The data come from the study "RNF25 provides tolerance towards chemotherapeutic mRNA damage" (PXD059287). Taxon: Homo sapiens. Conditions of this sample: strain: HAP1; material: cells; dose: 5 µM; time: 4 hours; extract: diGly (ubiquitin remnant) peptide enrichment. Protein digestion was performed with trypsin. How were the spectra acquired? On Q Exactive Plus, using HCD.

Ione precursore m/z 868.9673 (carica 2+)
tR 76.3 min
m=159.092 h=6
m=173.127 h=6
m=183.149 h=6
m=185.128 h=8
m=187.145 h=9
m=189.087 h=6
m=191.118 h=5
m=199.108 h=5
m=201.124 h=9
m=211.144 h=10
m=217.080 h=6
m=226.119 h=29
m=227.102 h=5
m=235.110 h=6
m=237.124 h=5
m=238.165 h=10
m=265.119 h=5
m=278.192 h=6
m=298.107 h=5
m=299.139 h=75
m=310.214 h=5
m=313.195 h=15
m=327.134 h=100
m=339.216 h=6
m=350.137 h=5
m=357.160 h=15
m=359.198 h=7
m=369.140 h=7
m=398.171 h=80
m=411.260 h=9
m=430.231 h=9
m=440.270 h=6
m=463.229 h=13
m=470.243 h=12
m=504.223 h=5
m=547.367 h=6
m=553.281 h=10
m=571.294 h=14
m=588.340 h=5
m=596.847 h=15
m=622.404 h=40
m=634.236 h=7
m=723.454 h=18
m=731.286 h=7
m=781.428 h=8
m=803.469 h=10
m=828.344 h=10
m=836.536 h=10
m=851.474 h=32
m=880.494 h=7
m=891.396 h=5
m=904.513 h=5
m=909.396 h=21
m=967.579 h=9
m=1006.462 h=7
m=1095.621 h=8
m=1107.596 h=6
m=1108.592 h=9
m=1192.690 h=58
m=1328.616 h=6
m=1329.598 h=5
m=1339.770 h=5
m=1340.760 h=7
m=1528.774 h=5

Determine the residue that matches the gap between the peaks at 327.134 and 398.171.
A difference of 71.037 is observed; it matches alanine (A), residue mass 71.037.

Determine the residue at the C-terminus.
Glycine (G).

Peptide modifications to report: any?
Yes, this peptide carries a heavy SILAC label on K14.

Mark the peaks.
313.195 (y(3) +TK[+8.0142]G), 622.404 (y(6) +PLV), 723.454 (y(7) +T), 836.536 (y(8) +I), 967.579 (y(9) +M), 1095.621 (y(10) +Q), 1192.690 (y(11) +P), 596.847 (y(11)++), 1339.770 (y(12) +F), 327.134 (b(2) +YY), 398.171 (b(3) +A), 588.340 (y(11)-NH3++), 299.139 (a(2)), 173.127 (int. VT-CO), 183.149 (int. PL-CO), 199.108 (int. TP), 201.124 (int. VT), 211.144 (int. PL), 226.119 (int. PQ), 235.110 (int. YA), 238.165 (int. TK[+8.0142]), 310.214 (int. PLV), 357.160 (int. PQM), 411.260 (int. TPLV), 470.243 (int. PQMI), 547.367 (int. PLVTK[+8.0142]), 571.294 (int. PQMIT)

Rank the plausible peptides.
YYAFPQMITPLVTK[+8.0142]G, probability 99%

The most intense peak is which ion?
m/z 327.134: b(2), the first 2 residues (YY), charge 1+.

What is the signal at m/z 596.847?
It is y(11)++ at m/z 596.847: the last 11 residues (PQMITPLVTKG), charge 2+.